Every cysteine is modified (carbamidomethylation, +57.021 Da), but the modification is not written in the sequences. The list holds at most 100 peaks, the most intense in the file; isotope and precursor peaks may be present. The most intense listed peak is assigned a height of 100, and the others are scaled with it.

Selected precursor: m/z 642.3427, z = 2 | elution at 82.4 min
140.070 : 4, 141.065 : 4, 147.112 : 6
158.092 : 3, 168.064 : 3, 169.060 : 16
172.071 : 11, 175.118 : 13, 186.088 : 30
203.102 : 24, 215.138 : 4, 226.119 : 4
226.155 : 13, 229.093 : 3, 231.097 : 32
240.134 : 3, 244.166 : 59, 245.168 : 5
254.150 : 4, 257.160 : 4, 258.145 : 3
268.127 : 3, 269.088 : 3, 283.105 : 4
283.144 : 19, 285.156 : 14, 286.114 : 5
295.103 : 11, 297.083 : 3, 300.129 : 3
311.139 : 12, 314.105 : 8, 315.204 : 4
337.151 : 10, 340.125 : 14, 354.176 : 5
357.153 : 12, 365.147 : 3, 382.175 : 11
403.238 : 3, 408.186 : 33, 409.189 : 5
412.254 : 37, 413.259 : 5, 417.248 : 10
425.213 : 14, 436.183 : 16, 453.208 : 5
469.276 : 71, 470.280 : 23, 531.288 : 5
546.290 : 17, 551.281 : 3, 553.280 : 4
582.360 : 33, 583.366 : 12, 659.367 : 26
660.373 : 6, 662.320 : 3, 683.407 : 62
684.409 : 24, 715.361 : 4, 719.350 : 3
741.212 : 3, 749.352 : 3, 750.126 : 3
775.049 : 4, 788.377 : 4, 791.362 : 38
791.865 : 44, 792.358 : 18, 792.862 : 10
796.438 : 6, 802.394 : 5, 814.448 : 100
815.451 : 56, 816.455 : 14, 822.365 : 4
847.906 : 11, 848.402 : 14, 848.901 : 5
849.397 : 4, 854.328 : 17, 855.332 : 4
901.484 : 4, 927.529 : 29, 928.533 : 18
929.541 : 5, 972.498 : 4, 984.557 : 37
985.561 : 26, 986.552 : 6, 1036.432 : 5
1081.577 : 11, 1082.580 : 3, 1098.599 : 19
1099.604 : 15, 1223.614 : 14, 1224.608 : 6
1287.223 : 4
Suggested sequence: ANNGLMTLGPAPK
Match probability: 0.99
Modifications: none
Calculated monoisotopic mass: 1282.6704 Da
Matched intensity: 59%
Cleavages seen: 11 of 12
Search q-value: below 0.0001
Source protein: Uncharacterized protein (Bd0161, Q6MRC7)
Location: 412-424
Residues whose order the peaks leave open: A1-N2
Explained peaks:
147.112,y1
158.092,a2
169.060,b2-NH3
172.071,int. NG
186.088,b2
215.138,int. TL
226.119,int. GPA
226.155,y2-H2O
229.093,int. NN
244.166,y2
245.168,y2 M+1
283.105,b3-NH3
285.156,int. NGL
286.114,int. NNG
300.129,b3
315.204,y3
340.125,b4-NH3
357.153,b4
412.254,y4
413.259,y4 M+1
453.208,b5-NH3
469.276,y5
470.280,y5 M+1
582.360,y6
583.366,y6 M+1
683.407,y7
684.409,y7 M+1
796.438,y8-H2O
814.448,y8
815.451,y8 M+1
816.455,y8 M+2
927.529,y9
928.533,y9 M+1
929.541,y9 M+2
984.557,y10
985.561,y10 M+1
1081.577,y11-NH3
1082.580,y11-NH3 M+1
1098.599,y11
1099.604,y11 M+1

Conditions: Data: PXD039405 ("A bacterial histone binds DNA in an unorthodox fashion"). Sample conditions: organism: Bdellovibrio bacteriovorus; material: cells; extract: whole cell extract; method: Q Exactive, HCD, 120 min gradient. The protease here was trypsin. Fragmentation: HCD.